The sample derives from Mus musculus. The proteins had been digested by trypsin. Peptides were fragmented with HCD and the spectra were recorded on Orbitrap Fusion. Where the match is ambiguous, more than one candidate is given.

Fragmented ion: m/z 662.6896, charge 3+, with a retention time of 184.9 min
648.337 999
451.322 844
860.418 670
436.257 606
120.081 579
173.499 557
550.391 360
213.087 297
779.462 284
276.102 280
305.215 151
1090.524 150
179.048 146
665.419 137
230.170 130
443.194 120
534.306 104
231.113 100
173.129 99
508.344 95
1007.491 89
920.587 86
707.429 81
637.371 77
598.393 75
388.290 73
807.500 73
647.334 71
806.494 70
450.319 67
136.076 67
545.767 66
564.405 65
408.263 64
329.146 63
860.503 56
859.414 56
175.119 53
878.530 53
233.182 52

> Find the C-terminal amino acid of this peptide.
Lysine, i.e. K.

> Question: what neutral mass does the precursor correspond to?
Take the m/z, subtract 1.00728, multiply what remains by 3, and you get 1985.047 Da.

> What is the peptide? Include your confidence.
(+304.21)-MPDPDFTVNDVK(+304.21)
Estimated probability: 0.99

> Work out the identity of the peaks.
120.081 (imm F); 213.087 (internal PD); 305.215 (cleaved tag); 329.146 (internal VND); 408.263 (a1); 436.257 (b1); 451.322 (y1); 550.391 (y2); 648.337 (b3); 665.419 (y3); 779.462 (y4); 860.418 (b5); 878.530 (y5); 1007.491 (b6); 1090.524 (b7-18)

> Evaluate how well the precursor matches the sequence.
Against the calculated m/z of 662.6881, the error is +2.2 ppm.